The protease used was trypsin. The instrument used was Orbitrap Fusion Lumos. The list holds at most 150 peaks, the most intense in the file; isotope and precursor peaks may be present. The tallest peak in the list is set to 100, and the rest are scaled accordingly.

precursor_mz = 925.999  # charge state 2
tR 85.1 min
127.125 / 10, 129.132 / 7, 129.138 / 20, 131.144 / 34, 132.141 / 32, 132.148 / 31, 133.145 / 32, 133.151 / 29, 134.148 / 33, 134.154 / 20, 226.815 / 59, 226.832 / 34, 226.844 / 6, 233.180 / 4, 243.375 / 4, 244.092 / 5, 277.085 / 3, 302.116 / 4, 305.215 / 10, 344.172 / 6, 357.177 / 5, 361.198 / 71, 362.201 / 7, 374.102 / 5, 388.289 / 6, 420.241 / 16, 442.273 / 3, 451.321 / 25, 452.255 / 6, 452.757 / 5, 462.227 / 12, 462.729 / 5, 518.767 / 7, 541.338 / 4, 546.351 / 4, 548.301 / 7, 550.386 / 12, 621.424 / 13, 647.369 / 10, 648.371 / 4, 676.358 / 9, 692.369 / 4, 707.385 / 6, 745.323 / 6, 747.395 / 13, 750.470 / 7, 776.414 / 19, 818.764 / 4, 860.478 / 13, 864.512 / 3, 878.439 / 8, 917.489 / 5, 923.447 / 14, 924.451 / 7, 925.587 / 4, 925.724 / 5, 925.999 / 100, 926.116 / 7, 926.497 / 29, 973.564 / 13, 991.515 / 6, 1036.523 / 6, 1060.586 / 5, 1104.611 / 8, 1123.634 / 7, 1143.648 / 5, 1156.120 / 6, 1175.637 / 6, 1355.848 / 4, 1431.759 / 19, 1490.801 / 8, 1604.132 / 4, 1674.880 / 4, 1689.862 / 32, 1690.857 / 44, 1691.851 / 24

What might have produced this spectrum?
1. [TMTpro]-DQQALISTLTDWR, probability 99%

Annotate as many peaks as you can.
* 127.13 = reporter ion
* 129.13 = reporter ion
* 129.14 = reporter ion
* 131.14 = reporter ion
* 132.14 = reporter ion
* 132.15 = reporter ion
* 133.15 = reporter ion
* 133.15 = reporter ion
* 134.15 = reporter ion
* 134.15 = reporter ion
* 305.22 = cleaved tag
* 344.17 = y2-NH3
* 361.20 = y2
* 362.20 = y2 13C
* 420.24 = b1
* 548.30 = b2
* 676.36 = b3
* 707.39 = y12-H2O++
* 747.40 = b4
* 860.48 = b5
* 878.44 = y7
* 917.49 = precursor-NH3++
* 926.00 = precursor++
* 926.50 = precursor++ 13C
* 973.56 = b6
* 991.52 = y8
* 1060.59 = b7
* 1104.61 = y9
* 1175.64 = y10
* 1431.76 = y12
* 1490.80 = b11
Another precursor seems to contribute: [TMTpro]-AGDVEM[Oxidation]LQDM[Oxidation]ILSATNEAVK[TMTpro], 3+, precursor 925.81. Ions: y1 451.32, y2 550.39, y3 621.42, b4 647.37, y4 750.47, b5 776.41, y5 864.51, b6 923.45, b7 1036.52, y8 1123.63